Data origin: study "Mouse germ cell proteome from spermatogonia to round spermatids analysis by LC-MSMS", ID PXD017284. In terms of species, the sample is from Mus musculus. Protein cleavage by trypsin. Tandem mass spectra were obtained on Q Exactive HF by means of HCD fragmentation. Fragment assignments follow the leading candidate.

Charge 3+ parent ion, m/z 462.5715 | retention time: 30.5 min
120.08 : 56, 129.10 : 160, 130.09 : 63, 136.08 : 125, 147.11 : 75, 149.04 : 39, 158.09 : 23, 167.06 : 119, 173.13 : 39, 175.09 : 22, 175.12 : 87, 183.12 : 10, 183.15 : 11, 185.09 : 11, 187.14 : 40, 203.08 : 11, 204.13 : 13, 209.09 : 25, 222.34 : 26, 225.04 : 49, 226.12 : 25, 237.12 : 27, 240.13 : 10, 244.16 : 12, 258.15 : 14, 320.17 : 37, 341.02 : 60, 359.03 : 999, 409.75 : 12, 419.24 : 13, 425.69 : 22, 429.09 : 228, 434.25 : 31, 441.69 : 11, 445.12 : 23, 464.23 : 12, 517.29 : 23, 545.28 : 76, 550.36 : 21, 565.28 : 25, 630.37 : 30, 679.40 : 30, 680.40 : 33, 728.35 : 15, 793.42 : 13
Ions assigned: y1 +K at 147.11 | y4 +TSE at 464.23 | y5 +T at 565.28 | y6 +Y at 728.35 | b2 +RY at 320.17 | b4 +PQ at 545.28 | y1-18 at 129.10 | y1-17 at 130.09 | y2-18 at 258.15 | a4 at 517.29 | immonium Y at 136.08
Rank 1: RYPQIYTTSEK
Estimated probability: 0.99
Mods: none
Molecular formula: C62H96N16O20
Calculated mass: 1384.6987 Da
Error: -4.3 ppm
Organism: Mus musculus
Order taken from the database: R1-Y2, P3-Q4, T8-E10